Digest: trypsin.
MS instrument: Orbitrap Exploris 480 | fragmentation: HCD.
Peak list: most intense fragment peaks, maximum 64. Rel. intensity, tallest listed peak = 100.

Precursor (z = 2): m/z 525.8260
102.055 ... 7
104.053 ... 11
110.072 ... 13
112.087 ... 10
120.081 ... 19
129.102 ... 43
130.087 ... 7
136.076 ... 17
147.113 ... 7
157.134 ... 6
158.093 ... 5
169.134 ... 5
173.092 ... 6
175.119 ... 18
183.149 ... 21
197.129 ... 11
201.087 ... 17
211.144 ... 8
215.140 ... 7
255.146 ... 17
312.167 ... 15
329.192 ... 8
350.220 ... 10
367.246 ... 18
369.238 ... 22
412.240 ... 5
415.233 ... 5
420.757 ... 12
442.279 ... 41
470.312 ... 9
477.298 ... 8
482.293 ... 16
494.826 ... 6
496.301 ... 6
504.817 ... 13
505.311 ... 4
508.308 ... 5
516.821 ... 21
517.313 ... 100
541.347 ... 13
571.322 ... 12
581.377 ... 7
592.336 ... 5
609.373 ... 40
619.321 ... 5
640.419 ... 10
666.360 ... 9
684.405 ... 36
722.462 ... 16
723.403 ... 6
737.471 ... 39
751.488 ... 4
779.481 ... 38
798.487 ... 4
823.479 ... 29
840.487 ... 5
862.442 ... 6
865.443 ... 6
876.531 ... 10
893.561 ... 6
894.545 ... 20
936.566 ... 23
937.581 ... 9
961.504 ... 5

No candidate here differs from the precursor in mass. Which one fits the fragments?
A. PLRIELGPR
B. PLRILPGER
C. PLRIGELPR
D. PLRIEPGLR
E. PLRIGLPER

Option A: PLRIELGPR. b and y ions matched in the spectrum: 13 for A, 8 for B, 9 for C, 10 for D and 8 for E.

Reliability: 99%
Fragment ions: 102.055: imm E, 112.087: imm R-NH3, 158.093: y1-NH3, 175.119: y1, 183.149: a2, 211.144: b2, 255.146: y2-NH3, 312.167: y3-NH3, 329.192: y3, 350.220: b3-NH3, 367.246: b3, 412.240: y7-NH3^2, 420.757: y7^2, 442.279: y4, 477.298: y8^2, 516.821: parent-H2O^2, 517.313: parent-NH3^2, 571.322: y5, 581.377: a5, 609.373: b5, 684.405: y6, 722.462: b6, 751.488: a7, 779.481: b7, 823.479: y7-NH3, 876.531: b8, 936.566: y8-NH3